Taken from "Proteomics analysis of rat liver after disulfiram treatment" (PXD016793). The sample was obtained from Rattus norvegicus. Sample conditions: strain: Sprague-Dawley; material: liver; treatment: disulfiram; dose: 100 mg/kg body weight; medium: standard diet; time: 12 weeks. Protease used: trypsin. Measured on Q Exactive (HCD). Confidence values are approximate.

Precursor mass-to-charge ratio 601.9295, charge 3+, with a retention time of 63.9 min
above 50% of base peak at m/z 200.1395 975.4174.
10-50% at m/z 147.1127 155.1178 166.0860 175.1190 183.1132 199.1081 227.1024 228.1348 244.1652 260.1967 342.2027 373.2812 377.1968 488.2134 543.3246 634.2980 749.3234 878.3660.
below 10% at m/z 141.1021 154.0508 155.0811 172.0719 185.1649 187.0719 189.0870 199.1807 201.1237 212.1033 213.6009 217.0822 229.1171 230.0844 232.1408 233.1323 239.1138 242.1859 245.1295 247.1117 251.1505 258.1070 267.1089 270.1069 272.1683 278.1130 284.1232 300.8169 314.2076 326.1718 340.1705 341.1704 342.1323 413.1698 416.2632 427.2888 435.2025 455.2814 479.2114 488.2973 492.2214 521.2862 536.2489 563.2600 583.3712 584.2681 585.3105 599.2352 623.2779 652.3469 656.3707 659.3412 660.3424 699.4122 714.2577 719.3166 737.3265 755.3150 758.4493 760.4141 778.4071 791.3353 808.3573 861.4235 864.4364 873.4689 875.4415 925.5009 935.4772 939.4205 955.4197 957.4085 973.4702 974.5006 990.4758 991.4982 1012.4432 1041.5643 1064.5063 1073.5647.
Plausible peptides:
#1 GNAGQSNYGFANSTMER (confidence 0.90)
Modified residues: none | Precursor mass error: +1.4 ppm | Backbone bonds with an ion: 9 of 16 | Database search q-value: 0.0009 | Source protein: Fatty acid synthase (Fasn, P12785) | Location: 2021-2037 | Neutral mass: 1802.767 Da
Peak labels: 175.1190 y1 | 435.2025 y3 | 536.2489 y4 | 623.2779 y5 | 737.3265 y6 | 808.3573 y7 | 955.4197 y8 | 1012.4432 y9 | 172.0719 b2 | 719.3166 y6-H2O | 791.3353 y7-NH3
Another precursor seems to contribute: NIPEDAADMAR [z=2] - 228.1348 b2 | 377.1968 y3 | 492.2214 y4 | 563.2600 y5 | 634.2980 y6 | 749.3234 y7 | 878.3660 y8 | 975.4174 y9